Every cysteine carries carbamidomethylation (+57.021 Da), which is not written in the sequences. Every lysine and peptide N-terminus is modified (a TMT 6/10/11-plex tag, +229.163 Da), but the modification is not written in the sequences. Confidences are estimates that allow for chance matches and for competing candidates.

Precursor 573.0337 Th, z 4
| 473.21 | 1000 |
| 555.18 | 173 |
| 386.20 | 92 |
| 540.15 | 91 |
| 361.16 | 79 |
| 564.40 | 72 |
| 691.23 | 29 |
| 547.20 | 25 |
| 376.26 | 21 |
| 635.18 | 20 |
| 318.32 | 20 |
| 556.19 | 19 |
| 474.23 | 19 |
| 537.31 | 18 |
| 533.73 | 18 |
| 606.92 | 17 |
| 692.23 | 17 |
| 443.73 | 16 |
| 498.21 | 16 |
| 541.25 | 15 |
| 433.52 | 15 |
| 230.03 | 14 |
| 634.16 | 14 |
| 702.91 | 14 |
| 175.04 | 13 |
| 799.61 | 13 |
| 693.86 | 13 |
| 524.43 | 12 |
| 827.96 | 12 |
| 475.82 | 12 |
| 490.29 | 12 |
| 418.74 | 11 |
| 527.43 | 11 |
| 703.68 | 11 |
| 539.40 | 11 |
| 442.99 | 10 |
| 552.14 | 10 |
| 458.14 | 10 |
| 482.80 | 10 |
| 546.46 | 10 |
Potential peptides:
1) PGGGHGSGGGQGPGDGHGSGGGK (confidence 0.99)
Modified residues: only the fixed ones
Calculated monoisotopic mass: 2288.1048 Da
Error: +0.4 ppm
Protein's organism: Homo sapiens
Neutral mass: 2288.106 Da
Order not fixed by the main ion series: P1-H5, G6-Q11, G12-H17, G18-S19
Fragment ions: y1 (376.26), y4 (547.20), y6 (691.23), b5 (635.18), b11++ (540.15), y3-NH3 (473.21), y3-NH3 isotope (474.23)

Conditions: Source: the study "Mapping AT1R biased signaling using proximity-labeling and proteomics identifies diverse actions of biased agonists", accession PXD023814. Organism: Homo sapiens. Doxycycline-induced AT1R-APEX cells, biotin-phenol/H2O2 labeling, TCA precipitation, streptavidin enrichment, LysC/trypsin on-bead digestion, SL-TMT labeling and pooling, Sep-Pak C18; Orbitrap Fusion / Fusion Lumos LC-MS/MS. Recorded for this sample: material: cells (streptavidin-enriched proximity-labeled proteins); genotype: doxycycline-inducible AT1R-APEX overexpression; extract: biotin-streptavidin enrichment; method: TMT multiplexed labeling, Orbitrap. Digestion enzyme: trypsin. Which fragmentation method? CID. Fragments were measured at unit resolution, so match them within 0.5 m/z.